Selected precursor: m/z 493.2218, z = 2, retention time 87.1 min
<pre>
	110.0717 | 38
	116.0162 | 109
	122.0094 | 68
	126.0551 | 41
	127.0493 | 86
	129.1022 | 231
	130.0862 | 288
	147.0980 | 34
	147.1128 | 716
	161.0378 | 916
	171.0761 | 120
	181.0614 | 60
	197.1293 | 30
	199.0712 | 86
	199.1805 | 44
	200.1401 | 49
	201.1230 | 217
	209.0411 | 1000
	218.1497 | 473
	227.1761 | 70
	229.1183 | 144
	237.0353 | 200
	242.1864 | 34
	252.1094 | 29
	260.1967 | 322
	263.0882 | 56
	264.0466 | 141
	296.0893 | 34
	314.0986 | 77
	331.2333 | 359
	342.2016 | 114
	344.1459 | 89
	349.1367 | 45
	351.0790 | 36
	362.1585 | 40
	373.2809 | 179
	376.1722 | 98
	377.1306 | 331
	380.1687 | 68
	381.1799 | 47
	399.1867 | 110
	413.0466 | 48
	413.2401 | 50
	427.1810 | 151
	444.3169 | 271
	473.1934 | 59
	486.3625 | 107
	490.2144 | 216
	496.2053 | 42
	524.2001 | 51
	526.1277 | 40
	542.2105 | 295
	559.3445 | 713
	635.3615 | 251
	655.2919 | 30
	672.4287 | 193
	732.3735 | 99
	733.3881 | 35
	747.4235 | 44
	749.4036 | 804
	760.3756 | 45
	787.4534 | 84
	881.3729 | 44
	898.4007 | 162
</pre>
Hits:
  SC[Methylthio]NC[Methylthio]LLLK 99%
Modified residues: methylthio (MMTS) blocking on C2 and methylthio (MMTS) blocking on C4; Elemental formula: C39H72N10O11S4; Precursor error: +2.6 ppm; Intensity explained: 47%; Cleavages seen: 7 of 7; Neutral mass: 984.429 Da; Order not fixed by the main ion series: none
Explained peaks: 209.0411 a2, 749.4036 y6, 147.1128 y1, 377.1306 int NC[Methylthio]L, 260.1967 y2, 130.0862 y1-NH3, 635.3615 y5, 129.1022 y1-H2O, 490.2144 int NC[Methylthio]LL, 237.0353 b2, 373.2809 y3, 898.4007 y7, 486.3625 y4, 732.3735 y6-NH3, 376.1722 int C[Methylthio]LL, 413.0466 int C[Methylthio]NC[Methylthio], 881.3729 y7-NH3, 526.1277 int C[Methylthio]NC[Methylthio]L, 351.0790 b3, 242.1864 y2-H2O

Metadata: The sample under study is from Rattus norvegicus. Recorded for this sample: strain: BXH6 recombinant inbred; material: liver; genotype: Tuft1 nonsense mutant. The enzyme used for digestion was trypsin. How were the spectra acquired? On Orbitrap Exploris 480, using HCD.